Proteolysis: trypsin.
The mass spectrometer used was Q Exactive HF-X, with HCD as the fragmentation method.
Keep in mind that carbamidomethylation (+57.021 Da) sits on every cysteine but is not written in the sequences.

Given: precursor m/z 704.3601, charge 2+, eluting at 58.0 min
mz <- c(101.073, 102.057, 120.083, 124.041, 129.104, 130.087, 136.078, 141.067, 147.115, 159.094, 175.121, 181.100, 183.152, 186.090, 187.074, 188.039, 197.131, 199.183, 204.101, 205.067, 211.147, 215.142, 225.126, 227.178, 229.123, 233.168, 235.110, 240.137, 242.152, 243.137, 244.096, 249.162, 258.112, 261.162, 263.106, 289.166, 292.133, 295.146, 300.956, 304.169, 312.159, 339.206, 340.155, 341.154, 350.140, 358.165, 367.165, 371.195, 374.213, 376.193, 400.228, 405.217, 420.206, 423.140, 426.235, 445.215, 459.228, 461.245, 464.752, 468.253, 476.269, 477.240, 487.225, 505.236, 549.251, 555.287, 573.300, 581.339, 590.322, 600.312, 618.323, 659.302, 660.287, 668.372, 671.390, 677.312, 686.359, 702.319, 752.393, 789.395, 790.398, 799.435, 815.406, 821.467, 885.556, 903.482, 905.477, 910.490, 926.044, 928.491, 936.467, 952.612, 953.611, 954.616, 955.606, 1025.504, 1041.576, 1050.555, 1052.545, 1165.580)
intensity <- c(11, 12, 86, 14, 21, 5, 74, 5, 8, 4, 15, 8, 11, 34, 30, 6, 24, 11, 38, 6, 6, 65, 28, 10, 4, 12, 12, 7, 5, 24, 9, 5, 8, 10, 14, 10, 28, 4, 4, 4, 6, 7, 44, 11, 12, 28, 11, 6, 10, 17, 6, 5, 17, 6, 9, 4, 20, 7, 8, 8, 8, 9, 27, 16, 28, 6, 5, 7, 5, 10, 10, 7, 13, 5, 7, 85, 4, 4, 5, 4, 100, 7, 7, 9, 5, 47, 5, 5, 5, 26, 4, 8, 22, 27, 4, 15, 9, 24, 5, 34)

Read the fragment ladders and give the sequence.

The precursor is at m/z 704.3601, its charge is 2+, and its neutral mass is 1406.706 Da.

The y-ion series, read from the C-terminus, with a start of 19.018 (water plus a proton):
y1 175.121: +156.103 = R
y2 289.166: +114.045 = N
y3 420.206: +131.040 = M
y4 549.251: +129.045 = E
y5 677.312: +128.061 = Q
y6 790.398: +113.086 = L/I
y7 903.482: +113.084 = L/I
y8 1050.555: +147.073 = F
y9 1165.580: +115.025 = D
How far from the last y ion to MH+? 242.13 = a gap that fits E + L/I, or K + N (order open)

Start at 1.007 (a proton) and follow the b series from the N-terminus:
b2 243.137: +242.130 = a gap that fits E + L/I, or K + N (order open)
b3 358.165: +115.028 = D
b4 505.236: +147.071 = F
b5 618.323: +113.087 = L/I

Combined: [242.130]DFLLQEMNR. These steps give only the mass of each gap. Leu and Ile weigh the same, so both are written L.

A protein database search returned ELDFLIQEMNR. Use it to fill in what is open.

242.130 Da is EL, whose residues add up to 242.127.
Total: 1406.686 Da calculated, 1406.706 Da from the precursor.

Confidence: 99%
Identified fragments:
| m/z | ion |
|---|---|
| 101.073 | immonium Q |
| 102.057 | a1 |
| 120.083 | immonium F |
| 175.121 | y1 |
| 199.183 | int. LI-CO |
| 215.142 | a2 |
| 225.126 | b2-H2O |
| 227.178 | int. LI |
| 229.123 | int. LD |
| 233.168 | int. FL-CO |
| 235.110 | int. DF-CO |
| 242.152 | int. IQ |
| 243.137 | b2 |
| 258.112 | int. QE |
| 261.162 | int. FL |
| 263.106 | int. DF |
| 289.166 | y2 |
| 340.155 | b3-H2O |
| 358.165 | b3 |
| 371.195 | int. IQE |
| 376.193 | int. LDF |
| 420.206 | y3 |
| 477.240 | a4 |
| 487.225 | b4-H2O |
| 505.236 | b4 |
| 549.251 | y4 |
| 590.322 | a5 |
| 600.312 | b5-H2O |
| 618.323 | b5 |
| 659.302 | y5-H2O |
| 660.287 | y5-NH3 |
| 677.312 | y5 |
| 790.398 | y6 |
| 903.482 | y7 |
| 1050.555 | y8 |
| 1165.580 | y9 |